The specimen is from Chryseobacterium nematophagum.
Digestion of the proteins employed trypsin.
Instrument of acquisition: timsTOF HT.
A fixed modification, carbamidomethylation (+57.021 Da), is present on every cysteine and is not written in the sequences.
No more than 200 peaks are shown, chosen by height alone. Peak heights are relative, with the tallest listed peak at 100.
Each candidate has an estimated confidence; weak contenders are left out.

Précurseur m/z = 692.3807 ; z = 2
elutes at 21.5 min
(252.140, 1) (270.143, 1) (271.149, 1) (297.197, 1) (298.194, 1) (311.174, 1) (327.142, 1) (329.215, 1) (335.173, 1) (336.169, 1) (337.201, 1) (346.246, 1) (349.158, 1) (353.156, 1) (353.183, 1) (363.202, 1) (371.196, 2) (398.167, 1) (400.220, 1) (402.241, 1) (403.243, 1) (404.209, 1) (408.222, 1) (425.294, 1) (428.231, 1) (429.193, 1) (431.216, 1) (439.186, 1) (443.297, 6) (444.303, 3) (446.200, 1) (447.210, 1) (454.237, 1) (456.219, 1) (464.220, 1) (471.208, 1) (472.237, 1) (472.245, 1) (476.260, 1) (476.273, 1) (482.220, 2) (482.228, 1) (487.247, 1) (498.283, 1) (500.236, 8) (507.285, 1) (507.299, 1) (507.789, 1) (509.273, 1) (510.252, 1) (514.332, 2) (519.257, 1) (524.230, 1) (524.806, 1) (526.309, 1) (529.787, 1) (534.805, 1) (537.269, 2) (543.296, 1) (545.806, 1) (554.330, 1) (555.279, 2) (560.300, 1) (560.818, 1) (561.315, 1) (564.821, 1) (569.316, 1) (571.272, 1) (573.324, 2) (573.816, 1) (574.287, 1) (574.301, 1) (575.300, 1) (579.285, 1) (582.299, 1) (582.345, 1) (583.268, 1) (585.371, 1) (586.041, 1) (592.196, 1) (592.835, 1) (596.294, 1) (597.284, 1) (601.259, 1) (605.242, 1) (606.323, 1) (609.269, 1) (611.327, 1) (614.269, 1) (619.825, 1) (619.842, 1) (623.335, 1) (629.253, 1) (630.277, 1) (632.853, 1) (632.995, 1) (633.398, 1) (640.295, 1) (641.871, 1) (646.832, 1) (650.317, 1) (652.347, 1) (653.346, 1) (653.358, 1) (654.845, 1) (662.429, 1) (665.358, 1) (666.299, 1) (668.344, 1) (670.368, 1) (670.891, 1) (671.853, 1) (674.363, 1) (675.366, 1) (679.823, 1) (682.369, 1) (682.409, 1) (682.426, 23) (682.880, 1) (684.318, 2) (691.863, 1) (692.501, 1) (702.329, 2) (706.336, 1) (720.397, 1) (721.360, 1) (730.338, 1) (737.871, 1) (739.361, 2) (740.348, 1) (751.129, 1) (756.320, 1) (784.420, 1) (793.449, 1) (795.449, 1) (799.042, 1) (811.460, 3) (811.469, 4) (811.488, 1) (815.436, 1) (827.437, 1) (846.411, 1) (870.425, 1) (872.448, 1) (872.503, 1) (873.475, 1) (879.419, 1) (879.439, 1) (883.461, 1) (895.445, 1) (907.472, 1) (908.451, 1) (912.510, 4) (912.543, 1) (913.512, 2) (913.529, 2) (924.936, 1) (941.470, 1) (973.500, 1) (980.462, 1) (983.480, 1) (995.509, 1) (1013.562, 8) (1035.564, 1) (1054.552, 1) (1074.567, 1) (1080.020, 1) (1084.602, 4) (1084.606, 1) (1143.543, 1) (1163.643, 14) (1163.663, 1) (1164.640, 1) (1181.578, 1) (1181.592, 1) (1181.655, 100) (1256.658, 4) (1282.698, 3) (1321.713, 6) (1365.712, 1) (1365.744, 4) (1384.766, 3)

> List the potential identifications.
TTPATTEPAAPAKK [0.99]

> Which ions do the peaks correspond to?
346.246 -> y3 | 443.297 -> y4 | 514.332 -> y5 | 585.371 -> y6 | 682.426 -> y7 | 811.469 -> y8 | 912.510 -> y9 | 1013.562 -> y10 | 507.285 -> y10(2+) | 1084.602 -> y11 | 1181.655 -> y12 | 1282.698 -> y13 | 371.196 -> b4 | 472.245 -> b5 | 702.329 -> b7 | 870.425 -> b9 | 329.215 -> y3-NH3 | 793.449 -> y8-H2O | 498.283 -> y10-H2O(2+) | 1163.643 -> y12-H2O | 632.853 -> y13-H2O(2+) | 353.183 -> b4-H2O | 555.279 -> b6-H2O | 684.318 -> b7-H2O | 270.143 -> internal TPA | 311.174 -> internal AAPA | 408.222 -> internal PAAPA | 500.236 -> internal PATTE | 597.284 -> internal PATTEP | 444.303 -> y4 iso1 | 507.789 -> y10(2+) iso1 | 913.512 -> y9 iso1 | 1164.640 -> y12-H2O iso1

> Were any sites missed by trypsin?
1 left uncut: after K13.

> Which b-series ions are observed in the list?
b4, b5, b7 and b9.